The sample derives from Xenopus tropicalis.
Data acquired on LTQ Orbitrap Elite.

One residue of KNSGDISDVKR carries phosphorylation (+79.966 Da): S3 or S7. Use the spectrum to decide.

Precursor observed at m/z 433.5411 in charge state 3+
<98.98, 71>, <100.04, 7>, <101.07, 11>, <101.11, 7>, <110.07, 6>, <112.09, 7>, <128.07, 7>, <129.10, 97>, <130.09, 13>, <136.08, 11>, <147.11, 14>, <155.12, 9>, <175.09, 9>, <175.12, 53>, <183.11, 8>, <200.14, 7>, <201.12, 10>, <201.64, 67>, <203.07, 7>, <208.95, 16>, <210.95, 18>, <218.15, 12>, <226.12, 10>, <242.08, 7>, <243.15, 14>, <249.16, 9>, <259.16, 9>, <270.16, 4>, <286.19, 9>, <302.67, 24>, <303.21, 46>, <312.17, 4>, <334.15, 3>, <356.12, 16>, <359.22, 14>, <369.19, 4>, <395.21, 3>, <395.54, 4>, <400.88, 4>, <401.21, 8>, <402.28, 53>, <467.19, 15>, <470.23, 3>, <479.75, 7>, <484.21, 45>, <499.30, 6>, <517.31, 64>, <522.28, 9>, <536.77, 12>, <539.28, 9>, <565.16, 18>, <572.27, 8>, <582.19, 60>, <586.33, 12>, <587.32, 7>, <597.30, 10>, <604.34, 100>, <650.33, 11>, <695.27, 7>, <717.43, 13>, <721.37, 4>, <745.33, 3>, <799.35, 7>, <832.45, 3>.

The signal assigned to y5(2+) at 302.67, b5 at 582.19 and y5 at 604.34 is compatible with S3 and not with S7. So it is S3: KNS[Phospho]GDISDVKR.

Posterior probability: 99%
Peak labels: 101.11 -> a1 | 112.09 -> imm(R-17) | 175.12 -> y1 | 183.11 -> int. IS-18 | 201.12 -> int. IS | 201.64 -> y3(2+) | 203.07 -> int. SD | 226.12 -> b2-17 | 243.15 -> b2 | 259.16 -> y4(2+) | 286.19 -> y2-17 | 302.67 -> y5(2+) | 303.21 -> y2 | 312.17 -> b3-98 | 359.22 -> y6(2+) | 369.19 -> b4-98 | 400.88 -> precursor-98(3+) | 402.28 -> y3 | 479.75 -> y9-98(2+) | 484.21 -> b5-98 | 499.30 -> y4-18 | 517.31 -> y4 | 536.77 -> y10-98(2+) | 565.16 -> b5-17 | 582.19 -> b5 | 586.33 -> y5-18 | 587.32 -> y5-17 | 597.30 -> b6-98 | 604.34 -> y5 | 695.27 -> b6 | 717.43 -> y6 | 832.45 -> y7